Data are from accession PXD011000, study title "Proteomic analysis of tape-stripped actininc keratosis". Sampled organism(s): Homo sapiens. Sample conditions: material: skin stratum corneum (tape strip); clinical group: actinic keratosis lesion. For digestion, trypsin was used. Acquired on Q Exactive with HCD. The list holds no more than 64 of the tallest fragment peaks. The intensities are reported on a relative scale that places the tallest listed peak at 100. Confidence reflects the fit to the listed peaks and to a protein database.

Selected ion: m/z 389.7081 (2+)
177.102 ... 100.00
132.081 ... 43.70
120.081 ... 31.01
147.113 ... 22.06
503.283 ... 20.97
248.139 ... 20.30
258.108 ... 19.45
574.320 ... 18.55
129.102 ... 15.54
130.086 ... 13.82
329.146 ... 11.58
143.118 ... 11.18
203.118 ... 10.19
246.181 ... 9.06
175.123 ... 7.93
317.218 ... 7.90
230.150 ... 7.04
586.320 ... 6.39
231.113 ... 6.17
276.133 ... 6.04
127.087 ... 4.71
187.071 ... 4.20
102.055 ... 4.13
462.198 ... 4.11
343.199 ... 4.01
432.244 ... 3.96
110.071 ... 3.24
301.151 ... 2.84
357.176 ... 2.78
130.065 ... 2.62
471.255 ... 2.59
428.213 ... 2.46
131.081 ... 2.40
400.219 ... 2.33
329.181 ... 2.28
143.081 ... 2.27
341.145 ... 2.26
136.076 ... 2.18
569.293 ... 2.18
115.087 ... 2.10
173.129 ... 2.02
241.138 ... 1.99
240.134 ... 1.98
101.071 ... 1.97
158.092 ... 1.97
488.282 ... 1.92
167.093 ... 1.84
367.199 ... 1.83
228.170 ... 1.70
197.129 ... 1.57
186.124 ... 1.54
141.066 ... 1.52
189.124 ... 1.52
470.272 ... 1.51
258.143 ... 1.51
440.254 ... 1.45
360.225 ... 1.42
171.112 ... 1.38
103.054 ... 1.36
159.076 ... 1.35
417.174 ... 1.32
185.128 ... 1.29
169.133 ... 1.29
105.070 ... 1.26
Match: [+57.0215]-FAADAVK - 0.90
Modifications: carbamidomethylation on the N-terminus
Chemical formula: C35H55N9O11
Calculated monoisotopic mass: 777.4021 Da
Precursor error: -0.6 ppm
Bond coverage: 6 of 6
From protein: Transaldolase (TALDO1, P37837)
Precursor neutral mass: 777.402 Da
Residues whose order the peaks leave open: none
Fragment annotation:
ion	m/z
y1	147.113
y2	246.181
y3	317.218
y4	432.244
y5	503.283
y6	574.320
b2	276.133
b4	462.198
y1-H2O	129.102
y1-NH3	130.086
y2-H2O	228.170
a1	177.102
a2	248.139
internal AA-CO	115.087
internal AA	143.081
internal AV-CO	143.118
internal AD-CO	159.076
internal AV	171.112
internal AD	187.071
internal AAD	258.108
internal AADA	329.146
internal ADAV	357.176
immonium F	120.081